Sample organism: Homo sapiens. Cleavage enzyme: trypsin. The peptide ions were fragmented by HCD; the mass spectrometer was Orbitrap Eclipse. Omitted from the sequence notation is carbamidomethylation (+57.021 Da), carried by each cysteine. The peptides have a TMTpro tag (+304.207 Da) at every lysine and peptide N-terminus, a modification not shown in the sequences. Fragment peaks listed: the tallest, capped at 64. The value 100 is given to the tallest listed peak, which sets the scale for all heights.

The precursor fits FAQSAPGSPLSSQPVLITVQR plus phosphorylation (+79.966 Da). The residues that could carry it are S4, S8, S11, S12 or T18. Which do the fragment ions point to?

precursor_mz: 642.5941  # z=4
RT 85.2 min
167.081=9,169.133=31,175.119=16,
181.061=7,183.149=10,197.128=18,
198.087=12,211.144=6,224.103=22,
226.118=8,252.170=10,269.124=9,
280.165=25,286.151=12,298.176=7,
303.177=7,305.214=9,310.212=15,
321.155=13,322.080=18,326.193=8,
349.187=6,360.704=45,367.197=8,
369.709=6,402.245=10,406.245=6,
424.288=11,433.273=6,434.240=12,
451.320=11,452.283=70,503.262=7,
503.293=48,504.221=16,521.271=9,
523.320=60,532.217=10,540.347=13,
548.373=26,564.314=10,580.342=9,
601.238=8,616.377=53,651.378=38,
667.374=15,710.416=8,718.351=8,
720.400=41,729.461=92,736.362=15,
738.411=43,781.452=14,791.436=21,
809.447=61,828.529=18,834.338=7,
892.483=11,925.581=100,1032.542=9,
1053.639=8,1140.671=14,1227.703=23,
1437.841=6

Take y11 at 1227.703 and y13 at 1437.841: this evidence fits S8 and not S11. S8, not S4, is consistent with b4 at 738.411 and b5 at 809.447. Evidence: y10 at 1140.671, y11 at 1227.703 and y13 at 1437.841. Fits S8. Does not fit S12. The modification is located at S8, i.e. FAQSAPGS[Phospho]PLSSQPVLITVQR.

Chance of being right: 0.99
Fragment matches:
internal PV-CO	169.133
y1	175.119
internal PL-CO	183.149
internal PV	197.128
internal PL	211.144
internal QP	226.118
internal PLS-H2O	280.165
y2-NH3	286.151
internal PLS	298.176
y2	303.177
cleaved tag	305.214
internal PVL	310.212
internal PGS[Phospho]	322.080
y3	402.245
a1	424.288
b1	452.283
y4	503.293
b2	523.320
internal PGS[Phospho]PL	532.217
y5	616.377
b3	651.378
y13-H2O++	710.416
b4-H2O	720.400
y6	729.461
b4	738.411
a5	781.452
b5-H2O	791.436
b5	809.447
y7	828.529
y8	925.581
b8-H3PO4	1032.542
y9	1053.639
y10	1140.671
y11	1227.703
y13	1437.841